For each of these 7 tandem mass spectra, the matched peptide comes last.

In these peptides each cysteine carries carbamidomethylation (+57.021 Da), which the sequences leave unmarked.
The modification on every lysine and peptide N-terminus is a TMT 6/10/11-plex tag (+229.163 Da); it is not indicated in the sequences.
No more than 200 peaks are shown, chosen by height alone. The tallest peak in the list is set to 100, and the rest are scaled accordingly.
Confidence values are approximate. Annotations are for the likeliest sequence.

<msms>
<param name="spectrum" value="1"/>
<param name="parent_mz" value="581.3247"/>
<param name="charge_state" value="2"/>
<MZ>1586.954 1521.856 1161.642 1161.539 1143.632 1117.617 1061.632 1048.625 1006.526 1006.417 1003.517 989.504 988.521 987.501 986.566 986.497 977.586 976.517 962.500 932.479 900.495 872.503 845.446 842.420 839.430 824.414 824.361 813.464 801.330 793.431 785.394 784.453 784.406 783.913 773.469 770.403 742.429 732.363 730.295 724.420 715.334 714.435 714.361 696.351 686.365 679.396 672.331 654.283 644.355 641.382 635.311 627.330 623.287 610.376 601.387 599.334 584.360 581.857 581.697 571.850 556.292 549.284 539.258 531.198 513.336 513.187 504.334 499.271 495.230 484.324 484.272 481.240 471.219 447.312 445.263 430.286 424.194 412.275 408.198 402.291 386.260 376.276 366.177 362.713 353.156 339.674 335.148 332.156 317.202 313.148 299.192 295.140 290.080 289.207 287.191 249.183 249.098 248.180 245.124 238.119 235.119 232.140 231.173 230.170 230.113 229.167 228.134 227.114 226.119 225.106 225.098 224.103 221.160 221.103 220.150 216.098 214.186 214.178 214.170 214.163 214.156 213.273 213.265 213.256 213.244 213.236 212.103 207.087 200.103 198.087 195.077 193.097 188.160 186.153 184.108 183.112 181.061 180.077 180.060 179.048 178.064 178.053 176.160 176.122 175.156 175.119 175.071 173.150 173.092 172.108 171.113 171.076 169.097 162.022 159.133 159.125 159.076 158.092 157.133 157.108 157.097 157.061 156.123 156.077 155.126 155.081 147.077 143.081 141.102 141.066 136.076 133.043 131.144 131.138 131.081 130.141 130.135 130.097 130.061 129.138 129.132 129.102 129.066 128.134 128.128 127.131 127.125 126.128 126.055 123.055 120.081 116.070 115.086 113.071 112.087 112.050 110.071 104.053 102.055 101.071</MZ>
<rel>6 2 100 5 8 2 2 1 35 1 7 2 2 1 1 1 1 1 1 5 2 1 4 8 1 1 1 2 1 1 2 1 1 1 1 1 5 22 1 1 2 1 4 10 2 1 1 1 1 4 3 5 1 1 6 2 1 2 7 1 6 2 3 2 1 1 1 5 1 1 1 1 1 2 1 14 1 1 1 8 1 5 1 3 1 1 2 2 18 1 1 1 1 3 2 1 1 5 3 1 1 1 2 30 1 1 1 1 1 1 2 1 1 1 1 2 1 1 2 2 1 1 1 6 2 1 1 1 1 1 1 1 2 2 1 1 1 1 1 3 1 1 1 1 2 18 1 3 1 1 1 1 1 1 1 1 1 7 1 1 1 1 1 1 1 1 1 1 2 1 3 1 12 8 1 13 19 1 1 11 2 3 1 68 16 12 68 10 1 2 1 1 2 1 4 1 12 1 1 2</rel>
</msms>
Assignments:
y1 175.12
y7 635.31
y8 732.36
y9 845.45
b1 317.20
b2 430.29
b4 584.36
b5 641.38
b6 742.43
b7 813.46
b8 900.50
y1-H2O 157.11
y1-NH3 158.09
y2-NH3 245.12
y3-NH3 332.16
y8-NH3 715.33
b2-H2O 412.28
b6-H2O 724.42
a1 289.21
a2 402.29
a6 714.44
a8 872.50
prec 1161.64
int. GGT-H2O 198.09
int. PGG 212.10
int. GGT 216.10
int. GTA 230.11
int. PGGT 313.15
int. PGGTAS 471.22
immonium R-NH3 112.09
tag ion 230.17
reporter ion 126.13
reporter ion 127.13
reporter ion 127.13
reporter ion 128.13
reporter ion 128.13
reporter ion 129.13
reporter ion 129.14
reporter ion 130.14
reporter ion 130.14
reporter ion 131.14
reporter ion 131.14
y1 M+1 176.12
tag ion M+1 231.17
ID: SLPGGTASSR
Confidence: 0.99
Mods: only the fixed ones
Calculated monoisotopic mass: 1160.6352 Da
Species: Homo sapiens
Neutral mass: 1160.635 Da
Order not shown by the fragments: none

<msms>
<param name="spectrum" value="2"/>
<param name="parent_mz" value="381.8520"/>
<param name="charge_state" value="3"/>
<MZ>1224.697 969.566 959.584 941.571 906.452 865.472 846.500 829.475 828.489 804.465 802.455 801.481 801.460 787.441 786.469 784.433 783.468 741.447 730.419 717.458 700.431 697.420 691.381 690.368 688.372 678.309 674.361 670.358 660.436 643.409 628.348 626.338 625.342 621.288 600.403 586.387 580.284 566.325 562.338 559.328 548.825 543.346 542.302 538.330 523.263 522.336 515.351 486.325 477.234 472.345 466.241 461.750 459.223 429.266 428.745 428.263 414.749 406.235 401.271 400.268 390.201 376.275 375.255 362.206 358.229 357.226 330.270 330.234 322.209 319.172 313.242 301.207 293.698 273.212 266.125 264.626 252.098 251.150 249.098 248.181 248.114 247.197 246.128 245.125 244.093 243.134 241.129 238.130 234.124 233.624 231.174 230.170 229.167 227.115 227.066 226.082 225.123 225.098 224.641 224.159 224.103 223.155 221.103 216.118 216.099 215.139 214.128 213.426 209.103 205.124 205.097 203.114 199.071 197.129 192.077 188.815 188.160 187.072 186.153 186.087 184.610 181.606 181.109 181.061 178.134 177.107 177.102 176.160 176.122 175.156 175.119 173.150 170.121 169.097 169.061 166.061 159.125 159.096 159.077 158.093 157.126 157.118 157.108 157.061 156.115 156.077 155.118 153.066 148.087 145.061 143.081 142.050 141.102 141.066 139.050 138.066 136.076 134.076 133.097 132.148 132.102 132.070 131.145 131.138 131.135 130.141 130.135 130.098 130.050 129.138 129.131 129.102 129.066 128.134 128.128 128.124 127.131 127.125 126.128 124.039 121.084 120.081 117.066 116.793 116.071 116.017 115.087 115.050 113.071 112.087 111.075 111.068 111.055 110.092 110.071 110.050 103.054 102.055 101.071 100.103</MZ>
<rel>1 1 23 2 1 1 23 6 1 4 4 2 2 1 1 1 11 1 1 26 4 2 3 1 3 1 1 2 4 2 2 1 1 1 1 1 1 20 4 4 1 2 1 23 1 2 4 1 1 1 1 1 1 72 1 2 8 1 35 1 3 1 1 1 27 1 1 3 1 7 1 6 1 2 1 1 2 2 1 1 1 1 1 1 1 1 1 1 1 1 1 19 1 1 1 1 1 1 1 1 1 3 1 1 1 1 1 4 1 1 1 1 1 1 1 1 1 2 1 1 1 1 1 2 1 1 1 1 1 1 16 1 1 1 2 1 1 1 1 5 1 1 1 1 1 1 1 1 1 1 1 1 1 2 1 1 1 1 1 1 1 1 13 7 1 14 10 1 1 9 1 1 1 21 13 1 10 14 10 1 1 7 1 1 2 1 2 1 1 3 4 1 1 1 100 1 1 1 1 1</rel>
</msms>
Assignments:
y1 175.12
y3 319.17
y4 466.24
y4 2+ 233.62
y5 523.26
y6 580.28
b1 390.20
b2 477.23
b4 621.29
b5 678.31
y1-H2O 157.11
y1-NH3 158.09
y2-NH3 245.13
b2-H2O 459.22
a1 362.21
immonium R-NH3 112.09
immonium F 120.08
tag ion 230.17
reporter ion 126.13
reporter ion 127.13
reporter ion 127.13
reporter ion 128.12
reporter ion 128.13
reporter ion 128.13
reporter ion 129.13
reporter ion 129.14
reporter ion 130.14
reporter ion 130.14
reporter ion 131.14
reporter ion 131.14
reporter ion 131.15
immonium F M+1 121.08
reporter ion M+1 132.15
y1-NH3 M+1 159.10
y1 M+1 176.12
tag ion M+1 231.17
y4 2+ M+1 234.12
y2-NH3 M+1 246.13
ID: CSSGGFGSR
Confidence: 0.90
Mods: only the fixed ones
Calculated monoisotopic mass: 1142.5341 Da
Species: Homo sapiens
Neutral mass: 1142.534 Da
Order not shown by the fragments: G7-S8

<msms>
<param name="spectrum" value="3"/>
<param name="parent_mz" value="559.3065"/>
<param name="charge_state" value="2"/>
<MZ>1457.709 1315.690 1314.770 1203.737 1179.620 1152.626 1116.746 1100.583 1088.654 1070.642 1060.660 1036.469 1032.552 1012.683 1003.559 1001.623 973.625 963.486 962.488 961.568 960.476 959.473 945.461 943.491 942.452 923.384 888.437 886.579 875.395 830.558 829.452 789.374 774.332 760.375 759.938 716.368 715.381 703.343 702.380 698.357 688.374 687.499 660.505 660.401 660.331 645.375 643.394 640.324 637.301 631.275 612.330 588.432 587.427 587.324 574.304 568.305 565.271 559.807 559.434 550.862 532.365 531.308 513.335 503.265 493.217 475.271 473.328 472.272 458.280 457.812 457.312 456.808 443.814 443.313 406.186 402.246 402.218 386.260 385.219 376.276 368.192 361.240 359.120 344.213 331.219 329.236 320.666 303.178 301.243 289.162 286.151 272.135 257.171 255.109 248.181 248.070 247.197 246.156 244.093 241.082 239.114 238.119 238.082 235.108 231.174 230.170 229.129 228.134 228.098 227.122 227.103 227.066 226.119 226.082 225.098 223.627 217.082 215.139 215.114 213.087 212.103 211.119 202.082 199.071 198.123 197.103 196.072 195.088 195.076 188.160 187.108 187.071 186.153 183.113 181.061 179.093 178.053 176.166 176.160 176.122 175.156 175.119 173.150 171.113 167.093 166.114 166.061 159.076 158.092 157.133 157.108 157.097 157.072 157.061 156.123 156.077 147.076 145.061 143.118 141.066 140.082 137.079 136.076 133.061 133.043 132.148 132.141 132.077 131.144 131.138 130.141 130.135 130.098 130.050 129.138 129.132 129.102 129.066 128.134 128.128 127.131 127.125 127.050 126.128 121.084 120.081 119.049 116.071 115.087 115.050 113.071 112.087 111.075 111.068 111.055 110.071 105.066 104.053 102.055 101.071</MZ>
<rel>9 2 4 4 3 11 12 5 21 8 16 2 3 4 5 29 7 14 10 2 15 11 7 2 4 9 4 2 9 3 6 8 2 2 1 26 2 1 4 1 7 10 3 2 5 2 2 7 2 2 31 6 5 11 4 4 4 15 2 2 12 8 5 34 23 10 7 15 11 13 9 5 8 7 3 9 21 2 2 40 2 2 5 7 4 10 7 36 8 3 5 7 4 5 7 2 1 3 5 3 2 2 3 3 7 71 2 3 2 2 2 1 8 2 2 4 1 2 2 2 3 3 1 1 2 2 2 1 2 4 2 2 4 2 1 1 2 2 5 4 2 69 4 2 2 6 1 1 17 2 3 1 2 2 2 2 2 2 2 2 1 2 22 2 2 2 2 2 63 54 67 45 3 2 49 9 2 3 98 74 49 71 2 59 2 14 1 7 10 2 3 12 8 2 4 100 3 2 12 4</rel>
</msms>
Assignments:
y1 175.12
y2 289.16
y3 402.25
y5 660.33
y6 789.37
b1 329.24
b2 458.28
b3 587.32
b4 716.37
b5 829.45
b6 943.49
y1-H2O 157.11
y1-NH3 158.09
y2-NH3 272.14
y3-NH3 385.22
b4-H2O 698.36
a1 301.24
a4 688.37
immonium E 102.06
immonium R-NH3 112.09
tag ion 230.17
reporter ion 126.13
reporter ion 127.13
reporter ion 127.13
reporter ion 128.13
reporter ion 128.13
reporter ion 129.13
reporter ion 129.14
reporter ion 130.14
reporter ion 130.14
reporter ion 131.14
reporter ion 131.14
reporter ion M+1 132.14
reporter ion M+1 132.15
y1 M+1 176.12
tag ion M+1 231.17
ID: VEEELNR
Confidence: 0.95
Mods: only the fixed ones
Calculated monoisotopic mass: 1116.5978 Da
Neutral mass: 1116.598 Da
Order not shown by the fragments: none

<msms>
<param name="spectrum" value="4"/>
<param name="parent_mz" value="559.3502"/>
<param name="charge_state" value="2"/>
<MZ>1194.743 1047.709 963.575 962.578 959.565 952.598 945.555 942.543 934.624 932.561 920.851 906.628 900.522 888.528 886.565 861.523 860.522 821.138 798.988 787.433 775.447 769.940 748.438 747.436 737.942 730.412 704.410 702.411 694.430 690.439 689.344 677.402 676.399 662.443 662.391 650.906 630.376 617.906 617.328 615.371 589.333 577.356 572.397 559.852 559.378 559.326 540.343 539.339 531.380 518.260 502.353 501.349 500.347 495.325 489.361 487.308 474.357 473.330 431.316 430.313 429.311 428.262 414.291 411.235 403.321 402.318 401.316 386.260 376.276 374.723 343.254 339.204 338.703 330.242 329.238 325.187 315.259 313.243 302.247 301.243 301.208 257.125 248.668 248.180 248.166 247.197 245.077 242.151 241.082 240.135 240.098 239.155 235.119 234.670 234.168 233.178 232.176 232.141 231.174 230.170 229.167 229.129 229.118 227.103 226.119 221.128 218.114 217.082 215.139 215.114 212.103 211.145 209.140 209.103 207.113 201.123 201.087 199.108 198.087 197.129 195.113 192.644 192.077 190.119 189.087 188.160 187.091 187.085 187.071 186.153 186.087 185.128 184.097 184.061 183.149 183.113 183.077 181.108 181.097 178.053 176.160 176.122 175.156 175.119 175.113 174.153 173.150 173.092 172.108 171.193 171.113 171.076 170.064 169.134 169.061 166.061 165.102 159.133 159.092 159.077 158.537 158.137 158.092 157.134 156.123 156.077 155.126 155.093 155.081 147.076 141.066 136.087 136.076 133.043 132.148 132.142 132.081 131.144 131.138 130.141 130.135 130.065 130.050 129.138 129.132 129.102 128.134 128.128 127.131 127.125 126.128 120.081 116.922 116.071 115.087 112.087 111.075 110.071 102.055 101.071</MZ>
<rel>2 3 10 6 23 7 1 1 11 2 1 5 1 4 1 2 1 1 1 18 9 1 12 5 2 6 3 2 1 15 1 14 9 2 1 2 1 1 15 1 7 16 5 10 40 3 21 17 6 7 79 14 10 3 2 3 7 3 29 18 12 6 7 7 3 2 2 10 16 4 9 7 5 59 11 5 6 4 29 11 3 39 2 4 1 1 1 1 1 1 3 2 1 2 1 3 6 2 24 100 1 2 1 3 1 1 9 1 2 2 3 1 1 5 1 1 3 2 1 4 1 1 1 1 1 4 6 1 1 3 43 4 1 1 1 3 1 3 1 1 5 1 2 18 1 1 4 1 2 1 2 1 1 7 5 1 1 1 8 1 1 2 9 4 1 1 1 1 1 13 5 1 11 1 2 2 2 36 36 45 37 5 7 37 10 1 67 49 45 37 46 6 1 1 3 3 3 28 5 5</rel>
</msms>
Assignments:
y1 175.12
y2 232.14
y4 428.26
y6 704.41
y7 775.45
b1 343.25
b2 414.29
b3 577.36
b4 690.44
b6 886.57
y1-NH3 158.09
y2-NH3 215.11
y4-NH3 411.24
a1 315.26
a4 662.44
immonium R-NH3 112.09
immonium Y 136.08
tag ion 230.17
reporter ion 126.13
reporter ion 127.13
reporter ion 127.13
reporter ion 128.13
reporter ion 128.13
reporter ion 129.13
reporter ion 129.14
reporter ion 130.14
reporter ion 130.14
reporter ion 131.14
reporter ion 131.14
reporter ion M+1 132.14
reporter ion M+1 132.15
y1 M+1 176.12
tag ion M+1 231.17
tag ion M+2 232.18
ID: LAYLPVGR
Confidence: 0.90
Mods: only the fixed ones
Calculated monoisotopic mass: 1116.6858 Da
Species: Homo sapiens
Neutral mass: 1116.686 Da
Order not shown by the fragments: P5-V6

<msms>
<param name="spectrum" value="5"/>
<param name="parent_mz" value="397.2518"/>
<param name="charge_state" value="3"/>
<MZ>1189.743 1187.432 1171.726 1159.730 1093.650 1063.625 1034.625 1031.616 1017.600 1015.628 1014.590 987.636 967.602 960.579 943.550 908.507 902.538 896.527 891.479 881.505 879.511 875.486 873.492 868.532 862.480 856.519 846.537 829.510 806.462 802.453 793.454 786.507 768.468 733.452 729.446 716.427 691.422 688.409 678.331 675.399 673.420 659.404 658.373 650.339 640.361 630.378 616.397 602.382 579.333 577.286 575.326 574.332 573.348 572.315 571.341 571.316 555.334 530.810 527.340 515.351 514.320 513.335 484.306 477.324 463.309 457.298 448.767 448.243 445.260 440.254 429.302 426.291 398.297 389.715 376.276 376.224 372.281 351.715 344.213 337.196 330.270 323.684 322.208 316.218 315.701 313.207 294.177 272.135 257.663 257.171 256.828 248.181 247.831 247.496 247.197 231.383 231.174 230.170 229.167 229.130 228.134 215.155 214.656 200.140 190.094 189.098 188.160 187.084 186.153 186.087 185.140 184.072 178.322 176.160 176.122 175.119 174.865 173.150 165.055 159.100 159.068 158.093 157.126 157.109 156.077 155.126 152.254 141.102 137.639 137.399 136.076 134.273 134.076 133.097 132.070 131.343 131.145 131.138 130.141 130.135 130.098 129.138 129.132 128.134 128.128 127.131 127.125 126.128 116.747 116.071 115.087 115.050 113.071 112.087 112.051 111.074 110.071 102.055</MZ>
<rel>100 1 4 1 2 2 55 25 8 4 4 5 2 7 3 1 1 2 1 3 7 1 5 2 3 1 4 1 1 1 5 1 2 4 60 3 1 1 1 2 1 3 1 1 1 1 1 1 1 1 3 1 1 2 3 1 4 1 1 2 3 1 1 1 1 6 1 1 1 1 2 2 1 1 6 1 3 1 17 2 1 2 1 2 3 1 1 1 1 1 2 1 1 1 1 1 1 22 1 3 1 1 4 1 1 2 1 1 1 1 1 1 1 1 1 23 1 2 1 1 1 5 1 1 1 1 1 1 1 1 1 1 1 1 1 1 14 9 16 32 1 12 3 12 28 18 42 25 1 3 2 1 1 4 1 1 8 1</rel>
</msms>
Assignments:
y1 175.12
y6 846.54
b1 344.21
b3 514.32
b4 571.34
b5 658.37
b6 1015.63
y1-H2O 157.11
y1-NH3 158.09
y2-NH3 515.35
y3-NH3 602.38
y4-NH3 659.40
y6-NH3 829.51
b5-H2O 640.36
a1 316.22
a5 630.38
a6 987.64
prec 1189.74
int. VAG 228.13
immonium R-NH3 112.09
tag ion 230.17
reporter ion 126.13
reporter ion 127.13
reporter ion 127.13
reporter ion 128.13
reporter ion 128.13
reporter ion 129.13
reporter ion 129.14
reporter ion 130.14
reporter ion 130.14
reporter ion 131.14
reporter ion 131.15
y1 M+1 176.12
tag ion M+1 231.17
ID: NVAGSKR
Confidence: 0.90
Mods: only the fixed ones
Calculated monoisotopic mass: 1188.7344 Da
Species: Homo sapiens
Neutral mass: 1188.734 Da
Order not shown by the fragments: V2-A3

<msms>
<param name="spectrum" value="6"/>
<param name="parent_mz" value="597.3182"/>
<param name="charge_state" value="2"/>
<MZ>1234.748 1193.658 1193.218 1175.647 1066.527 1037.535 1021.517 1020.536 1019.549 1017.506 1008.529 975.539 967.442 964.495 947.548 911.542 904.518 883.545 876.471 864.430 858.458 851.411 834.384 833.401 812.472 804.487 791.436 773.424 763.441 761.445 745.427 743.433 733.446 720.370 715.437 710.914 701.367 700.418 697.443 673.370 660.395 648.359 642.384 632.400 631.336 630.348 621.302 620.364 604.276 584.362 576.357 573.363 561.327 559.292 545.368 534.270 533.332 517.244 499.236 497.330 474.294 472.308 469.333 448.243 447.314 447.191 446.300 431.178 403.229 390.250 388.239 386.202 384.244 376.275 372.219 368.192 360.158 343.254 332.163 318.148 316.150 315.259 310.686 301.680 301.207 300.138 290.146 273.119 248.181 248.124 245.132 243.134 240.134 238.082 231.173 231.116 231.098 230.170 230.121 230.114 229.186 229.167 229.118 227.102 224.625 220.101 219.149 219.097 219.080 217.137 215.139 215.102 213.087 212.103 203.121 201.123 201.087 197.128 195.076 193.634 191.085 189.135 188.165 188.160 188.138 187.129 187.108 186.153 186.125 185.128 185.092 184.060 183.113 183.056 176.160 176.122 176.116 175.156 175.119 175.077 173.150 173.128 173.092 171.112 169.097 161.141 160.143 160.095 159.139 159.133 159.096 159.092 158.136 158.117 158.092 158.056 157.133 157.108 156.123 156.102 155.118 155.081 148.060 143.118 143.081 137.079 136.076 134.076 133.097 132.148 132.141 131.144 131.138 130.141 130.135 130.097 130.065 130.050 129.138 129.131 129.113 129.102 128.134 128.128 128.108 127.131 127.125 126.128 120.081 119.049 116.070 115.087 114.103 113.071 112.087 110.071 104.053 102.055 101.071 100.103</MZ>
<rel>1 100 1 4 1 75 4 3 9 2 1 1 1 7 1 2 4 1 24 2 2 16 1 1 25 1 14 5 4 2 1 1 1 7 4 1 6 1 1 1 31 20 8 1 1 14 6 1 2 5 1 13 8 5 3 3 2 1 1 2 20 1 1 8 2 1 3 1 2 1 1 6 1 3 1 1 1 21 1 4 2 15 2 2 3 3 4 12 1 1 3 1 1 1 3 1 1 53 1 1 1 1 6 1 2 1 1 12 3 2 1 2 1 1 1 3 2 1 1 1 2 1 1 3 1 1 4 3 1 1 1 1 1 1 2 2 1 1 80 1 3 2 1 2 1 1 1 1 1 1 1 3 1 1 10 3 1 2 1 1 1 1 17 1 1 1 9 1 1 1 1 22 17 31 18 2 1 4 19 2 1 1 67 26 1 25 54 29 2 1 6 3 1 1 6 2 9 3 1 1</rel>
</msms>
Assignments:
y1 148.06
y2 219.10
b1 301.21
b2 448.24
b3 561.33
b4 648.36
b5 761.45
b6 876.47
b7 975.54
y1-H2O 130.05
y2-H2O 201.09
b2-CH4SO 384.24
b3-CH4SO 497.33
b4-CH4SO 584.36
b4-H2O 630.35
b5-CH4SO 697.44
b5-H2O 743.43
b6-CH4SO 812.47
b6-H2O 858.46
b7-CH4SO 911.54
a3 533.33
a4 620.36
a5 733.45
a7 947.55
immonium E 102.06
immonium M 104.05
tag ion 230.17
reporter ion 126.13
reporter ion 127.13
reporter ion 127.13
reporter ion 128.13
reporter ion 128.13
reporter ion 129.13
reporter ion 129.14
reporter ion 130.14
reporter ion 130.14
reporter ion 131.14
reporter ion 131.14
reporter ion M+1 132.14
reporter ion M+1 132.15
y2 M+1 220.10
tag ion M+1 231.17
ID: AM[Oxidation]LSIDVAE
Confidence: 0.90
Mods: oxidation on M2
Calculated monoisotopic mass: 1192.6212 Da
Species: Homo sapiens
Neutral mass: 1192.622 Da
Order not shown by the fragments: none

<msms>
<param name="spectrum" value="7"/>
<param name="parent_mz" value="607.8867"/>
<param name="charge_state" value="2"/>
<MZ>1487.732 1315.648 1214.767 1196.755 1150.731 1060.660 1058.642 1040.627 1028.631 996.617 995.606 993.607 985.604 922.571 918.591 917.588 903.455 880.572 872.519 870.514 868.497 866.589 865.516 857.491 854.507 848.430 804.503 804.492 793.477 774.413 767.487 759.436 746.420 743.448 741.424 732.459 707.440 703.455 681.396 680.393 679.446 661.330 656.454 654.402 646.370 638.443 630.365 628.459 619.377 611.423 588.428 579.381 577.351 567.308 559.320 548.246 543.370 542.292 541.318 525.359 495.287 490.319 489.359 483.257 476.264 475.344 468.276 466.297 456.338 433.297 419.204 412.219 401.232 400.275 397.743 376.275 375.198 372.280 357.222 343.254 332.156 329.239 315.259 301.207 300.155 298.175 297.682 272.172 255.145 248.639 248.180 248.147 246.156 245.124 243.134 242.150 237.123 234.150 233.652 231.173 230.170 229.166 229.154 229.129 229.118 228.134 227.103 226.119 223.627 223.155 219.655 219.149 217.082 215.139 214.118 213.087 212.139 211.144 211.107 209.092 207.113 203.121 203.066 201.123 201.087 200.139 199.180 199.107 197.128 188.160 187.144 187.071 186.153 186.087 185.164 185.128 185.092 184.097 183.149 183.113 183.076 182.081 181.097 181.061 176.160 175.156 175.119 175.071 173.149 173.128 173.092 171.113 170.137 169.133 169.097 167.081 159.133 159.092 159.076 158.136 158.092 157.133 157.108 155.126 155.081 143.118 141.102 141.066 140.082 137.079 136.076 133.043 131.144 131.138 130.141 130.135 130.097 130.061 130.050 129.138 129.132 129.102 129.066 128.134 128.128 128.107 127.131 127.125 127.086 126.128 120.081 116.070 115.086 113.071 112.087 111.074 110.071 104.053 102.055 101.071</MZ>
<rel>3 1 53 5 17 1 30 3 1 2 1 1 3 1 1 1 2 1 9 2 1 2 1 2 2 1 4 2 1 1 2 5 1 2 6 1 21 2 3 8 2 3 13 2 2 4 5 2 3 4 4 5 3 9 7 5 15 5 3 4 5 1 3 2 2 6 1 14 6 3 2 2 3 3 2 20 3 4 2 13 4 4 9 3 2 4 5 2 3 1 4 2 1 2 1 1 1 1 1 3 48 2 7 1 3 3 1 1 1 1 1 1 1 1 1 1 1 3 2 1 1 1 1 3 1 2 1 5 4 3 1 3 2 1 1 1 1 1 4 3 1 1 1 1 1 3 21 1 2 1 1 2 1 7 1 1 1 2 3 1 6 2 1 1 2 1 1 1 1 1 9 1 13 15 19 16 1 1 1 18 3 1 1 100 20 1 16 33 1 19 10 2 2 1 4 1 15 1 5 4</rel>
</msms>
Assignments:
y1 175.12
y5 559.32
y7 759.44
y8 872.52
b1 343.25
b2 456.34
b3 543.37
b4 656.45
b6 866.59
y1-H2O 157.11
y1-NH3 158.09
y2-NH3 245.12
y3-NH3 332.16
y5-NH3 542.29
y7-H2O 741.42
y8-H2O 854.51
b3-H2O 525.36
b4-H2O 638.44
a1 315.26
a4 628.46
prec 1214.77
int. SIP 298.18
immonium R-NH3 112.09
tag ion 230.17
reporter ion 126.13
reporter ion 127.13
reporter ion 127.13
reporter ion 128.13
reporter ion 128.13
reporter ion 129.13
reporter ion 129.14
reporter ion 130.14
reporter ion 130.14
reporter ion 131.14
reporter ion 131.14
tag ion M+1 231.17
ID: LLSIPISSR
Confidence: 0.95
Mods: only the fixed ones
Calculated monoisotopic mass: 1213.7597 Da
Species: Homo sapiens
Neutral mass: 1213.759 Da
Order not shown by the fragments: P5-I6

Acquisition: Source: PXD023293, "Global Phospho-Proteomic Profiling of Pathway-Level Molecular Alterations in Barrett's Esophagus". The sample material stems from Homo sapiens. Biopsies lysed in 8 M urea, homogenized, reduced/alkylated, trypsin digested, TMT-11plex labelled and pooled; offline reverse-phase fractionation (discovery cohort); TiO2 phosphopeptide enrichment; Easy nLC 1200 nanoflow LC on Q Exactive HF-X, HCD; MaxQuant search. The digesting enzyme was trypsin. The mass spectrometer was Q Exactive HF-X. Fragment m/z values are singly charged equivalents where a charge could be assigned, and as recorded otherwise.